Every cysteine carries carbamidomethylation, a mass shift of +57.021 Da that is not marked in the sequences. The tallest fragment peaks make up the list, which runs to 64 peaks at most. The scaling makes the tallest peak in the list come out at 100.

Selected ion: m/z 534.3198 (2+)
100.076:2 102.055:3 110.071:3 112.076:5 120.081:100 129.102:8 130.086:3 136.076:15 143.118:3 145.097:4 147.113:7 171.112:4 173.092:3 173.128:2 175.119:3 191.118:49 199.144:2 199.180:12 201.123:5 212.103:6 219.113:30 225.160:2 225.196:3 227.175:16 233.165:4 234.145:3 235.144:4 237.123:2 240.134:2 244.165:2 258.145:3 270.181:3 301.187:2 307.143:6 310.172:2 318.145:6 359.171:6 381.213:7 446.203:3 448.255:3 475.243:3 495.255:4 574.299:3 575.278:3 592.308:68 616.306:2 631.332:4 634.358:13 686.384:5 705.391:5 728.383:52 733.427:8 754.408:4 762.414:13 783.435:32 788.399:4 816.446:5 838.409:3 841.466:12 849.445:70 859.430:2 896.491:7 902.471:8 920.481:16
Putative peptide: LLLPGVYHR
Assignment confidence: very strong, 98%
Close rivals: nothing close
Mods: none | Monoisotopic mass: 1066.6287 Da | Mass error: -3.5 ppm | Explained intensity: 18% | Bond coverage: 5 of 8 | Neutral mass: 1066.625 Da | Residues the ladder does not order: G5-V6, Y7-H8
Annotation:
y1 175.119
y3 475.243
y5 631.332
y6 728.383
y7 841.466
b2 227.175
a2 199.180
immonium H 110.071
immonium Y 136.076

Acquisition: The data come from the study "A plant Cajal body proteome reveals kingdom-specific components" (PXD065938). The biological source of the sample is Nicotiana benthamiana. Proteins were subjected to digestion with trypsin. The software merged each recognised isotope cluster into one peak at charge 1.